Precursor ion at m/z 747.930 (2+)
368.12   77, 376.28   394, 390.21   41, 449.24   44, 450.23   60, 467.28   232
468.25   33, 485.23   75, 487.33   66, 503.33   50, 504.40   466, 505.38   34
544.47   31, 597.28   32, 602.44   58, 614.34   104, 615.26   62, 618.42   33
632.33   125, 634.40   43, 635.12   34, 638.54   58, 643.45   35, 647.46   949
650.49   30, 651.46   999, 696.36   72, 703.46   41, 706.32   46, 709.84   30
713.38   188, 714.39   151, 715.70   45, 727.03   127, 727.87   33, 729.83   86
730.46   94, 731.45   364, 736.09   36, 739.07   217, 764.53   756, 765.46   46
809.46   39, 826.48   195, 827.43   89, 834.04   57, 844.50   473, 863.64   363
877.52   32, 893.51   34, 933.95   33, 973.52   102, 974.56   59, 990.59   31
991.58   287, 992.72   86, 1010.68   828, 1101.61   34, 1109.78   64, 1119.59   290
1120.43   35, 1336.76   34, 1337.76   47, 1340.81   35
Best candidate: SNPSVFVIFQK[+229.1629]
Conf.: 0.99
Share of listed intensity explained: 82%
Bonds covered: 8 of 10
Taxon: Homo sapiens
Peaks accounted for: [(368.12, "b4-H2O"), (376.28, "y1"), (467.28, "b5-H2O"), (485.23, "b5"), (487.33, "y2-NH3"), (504.40, "y2"), (505.38, "y2 isotope"), (614.34, "b6-H2O"), (632.33, "b6"), (634.40, "y3-NH3"), (647.46, "y9++"), (651.46, "y3"), (703.46, "a7"), (713.38, "b7-H2O"), (731.45, "b7"), (739.07, "precursor-H2O++"), (764.53, "y4"), (765.46, "y4 isotope"), (826.48, "b8-H2O"), (827.43, "b8-H2O isotope"), (844.50, "b8"), (863.64, "y5"), (973.52, "b9-H2O"), (991.58, "b9"), (992.72, "b9 isotope"), (1010.68, "y6"), (1101.61, "b10-H2O"), (1109.78, "y7"), (1119.59, "b10"), (1120.43, "b10 isotope")]

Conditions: The sample material stems from Homo sapiens. Sample conditions: run type: fraction series; strain: Jurkat; material: cells; health: T-cell acute lymphoblastic leukemia cell line; time: 4 hours; tmt channels: vehicle (DMSO) x3, ALV1 1 µM, ALV2 1 µM; fraction: 24. The proteins had been digested by trypsin. These are CID spectra acquired on Orbitrap Fusion Lumos. Fragment masses are of low resolution, good to about 0.5 m/z.